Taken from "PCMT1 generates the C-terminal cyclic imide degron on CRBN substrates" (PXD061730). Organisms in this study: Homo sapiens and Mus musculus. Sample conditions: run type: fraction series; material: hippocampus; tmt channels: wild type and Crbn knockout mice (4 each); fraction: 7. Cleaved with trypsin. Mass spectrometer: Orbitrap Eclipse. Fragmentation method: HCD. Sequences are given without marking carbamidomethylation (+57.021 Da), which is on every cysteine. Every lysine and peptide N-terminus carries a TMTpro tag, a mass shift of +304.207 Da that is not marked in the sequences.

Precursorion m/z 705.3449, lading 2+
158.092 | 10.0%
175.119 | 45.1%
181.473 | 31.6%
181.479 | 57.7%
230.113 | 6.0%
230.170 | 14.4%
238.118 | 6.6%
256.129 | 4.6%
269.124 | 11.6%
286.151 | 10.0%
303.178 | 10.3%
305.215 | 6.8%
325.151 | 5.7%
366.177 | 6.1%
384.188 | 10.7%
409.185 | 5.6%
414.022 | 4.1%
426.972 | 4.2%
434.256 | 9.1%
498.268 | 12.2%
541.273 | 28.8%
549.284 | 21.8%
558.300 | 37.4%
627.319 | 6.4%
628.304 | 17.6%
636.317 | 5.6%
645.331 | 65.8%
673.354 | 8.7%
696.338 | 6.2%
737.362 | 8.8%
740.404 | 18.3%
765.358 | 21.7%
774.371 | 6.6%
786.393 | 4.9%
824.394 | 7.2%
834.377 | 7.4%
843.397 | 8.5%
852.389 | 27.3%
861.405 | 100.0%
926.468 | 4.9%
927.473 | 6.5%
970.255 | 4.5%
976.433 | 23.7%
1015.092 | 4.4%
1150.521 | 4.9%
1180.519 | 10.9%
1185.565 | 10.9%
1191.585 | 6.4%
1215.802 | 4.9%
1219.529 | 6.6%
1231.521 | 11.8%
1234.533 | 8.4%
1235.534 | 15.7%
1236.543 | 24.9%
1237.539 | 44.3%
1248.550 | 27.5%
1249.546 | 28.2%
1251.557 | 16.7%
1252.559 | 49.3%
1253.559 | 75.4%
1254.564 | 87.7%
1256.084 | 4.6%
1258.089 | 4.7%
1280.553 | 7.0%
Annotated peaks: 175.119 = y1; 303.178 = y2; 558.300 = y5; 645.331 = y6; 774.371 = y7; 861.405 = y8; 976.433 = y9; 434.256 = b1; 549.284 = b2; 636.317 = b3; 765.358 = b4; 852.389 = b5; 158.092 = y1-NH3; 286.151 = y2-NH3; 541.273 = y5-NH3; 627.319 = y6-H2O; 628.304 = y6-NH3; 843.397 = y8-H2O; 834.377 = b5-H2O; 737.362 = a4; 824.394 = a5; 696.338 = precursor-H2O^2; 238.118 = internal PGT-H2O; 256.129 = internal PGT; 384.188 = internal PGTQ; 305.215 = tag ion
Plausible peptides: {"EDSESPGTQR": "very high, 99%"}
Modified residues: only the fixed ones | Elemental formula: C50[13C]7H93N15[15N]2O24 | Theoretical neutral mass: 1408.6755 Da | Explained intensity: 44% | Backbone bonds with an ion: 7 of 9 | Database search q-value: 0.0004 | Protein match: Jupiter microtubule associated homolog 1 (Jpt1, P97825) | Residues: 75-84 | Organism: Mus musculus | Residues the ladder does not order: P6-T8